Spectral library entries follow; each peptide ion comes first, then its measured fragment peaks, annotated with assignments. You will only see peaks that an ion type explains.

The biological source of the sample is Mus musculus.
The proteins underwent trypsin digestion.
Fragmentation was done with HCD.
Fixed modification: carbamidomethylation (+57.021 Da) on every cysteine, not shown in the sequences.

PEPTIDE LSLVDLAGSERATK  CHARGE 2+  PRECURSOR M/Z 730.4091
129.102	60	y1-H2O+
130.086	17	y1-NH3+
147.113	22	y1+
173.129	32	a2+
183.113	12	b2-H2O+
185.165	23	int. LV-CO
201.123	63	b2+
213.160	10	int. LV
215.103	6	int. VD
229.119	11	int. DL
296.197	99	b3-H2O+
300.156	7	int. DLA
300.192	10	int. SLV
314.207	19	b3+
319.198	6	y3+
328.187	33	int. LVD
385.281	9	a4+
413.275	6	b4+
415.218	14	int. SLVD
466.761	7	y9++
475.299	17	y4+
510.292	10	b5-H2O+
524.275	5	y10++
528.303	11	b5+
630.349	6	y12++
673.867	7	y13++
691.376	8	y6+
748.395	81	y7+
801.422	6	y8-H2O+
802.409	9	y8-NH3+
819.432	100	y8+
914.502	6	y9-H2O+
932.516	65	y9+
1029.528	6	y10-H2O+
1030.515	7	y10-NH3+
1047.544	85	y10+
1146.611	20	y11+
1259.691	7	y12+
P(correct): 0.99

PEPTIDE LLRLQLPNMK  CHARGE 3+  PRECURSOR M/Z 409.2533
104.053	23	immonium M
112.087	8	immonium R-NH3
129.102	64	y1-H2O+
130.086	26	y1-NH3+
147.113	50	y1+
184.108	6	int. PN-CO
199.181	35	a2+
212.103	100	int. PN
227.175	5	b2+
245.128	18	y4++
260.143	5	y2-H2O+
270.192	20	int. LR
278.153	63	y2+
343.143	19	int. PNM
355.282	6	a3+
375.170	8	y3-NH3+
383.276	28	b3+
392.195	32	y3+
398.251	8	int. RLQ
468.366	5	a4+
472.223	16	y4-NH3+
489.249	100	y4+
496.360	14	b4+
500.292	14	y8++
511.336	48	int. LRLQ
556.835	33	y9++
596.425	44	a5+
602.334	8	y5+
607.396	4	b5-NH3+
624.419	94	b5+
P(correct): 0.99

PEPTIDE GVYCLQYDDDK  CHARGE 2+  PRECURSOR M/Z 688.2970
101.071	4	immonium Q
129.103	54	a2+
130.086	11	y1-NH3+
133.043	5	immonium C(cam)
136.076	100	immonium Y
147.113	19	y1+
157.097	11	b2+
246.127	14	int. CL-CO
262.140	17	y2+
274.121	3	int. CL
324.102	14	int. YC
377.168	4	y3+
402.181	4	int. CLQ
492.194	13	y4+
655.256	18	y5+
766.291	14	y6-NH3+
783.317	4	y6+
896.400	20	y7+
1056.426	6	y8+
P(correct): 0.99

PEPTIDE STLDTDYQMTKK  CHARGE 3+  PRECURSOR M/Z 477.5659
101.071	11	immonium Q
104.053	10	immonium M
129.102	100	y1-H2O+
130.086	32	y1-NH3+
136.076	68	immonium Y
147.113	51	y1+
161.092	52	a2+
171.076	22	b2-H2O+
189.087	55	b2+
275.208	20	y2+
284.160	9	b3-H2O+
314.098	13	int. DTD-H2O
332.109	14	int. DTD
376.255	22	y3+
407.156	8	int. DYQ
507.296	31	y4+
507.750	12	y8++
565.263	10	y9++
618.327	16	y5-NH3+
635.354	20	y5+
798.418	34	y6+
913.444	22	y7+
1014.493	17	y8+
1129.520	17	y9+
P(correct): 0.99